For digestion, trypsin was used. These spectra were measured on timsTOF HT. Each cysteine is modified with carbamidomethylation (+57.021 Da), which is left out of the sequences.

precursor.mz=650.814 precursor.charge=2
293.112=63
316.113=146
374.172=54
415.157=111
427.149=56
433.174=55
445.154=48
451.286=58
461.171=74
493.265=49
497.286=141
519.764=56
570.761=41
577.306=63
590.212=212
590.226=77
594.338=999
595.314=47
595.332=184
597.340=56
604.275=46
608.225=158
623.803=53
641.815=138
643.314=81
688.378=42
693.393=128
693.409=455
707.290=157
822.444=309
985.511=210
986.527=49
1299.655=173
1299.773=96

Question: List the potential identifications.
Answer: EGEYEVPRPQP (very strong, 99%)

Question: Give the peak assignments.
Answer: 293.112 int EY, 316.113 b3+, 461.171 b4-H2O+, 493.265 y8++, 497.286 y4+, 577.306 y5-NH3+, 590.212 b5-H2O+, 594.338 y5+, 608.225 b5+, 641.815 precursor-H2O++, 693.409 y6+, 707.290 b6+, 822.444 y7+, 985.511 y8+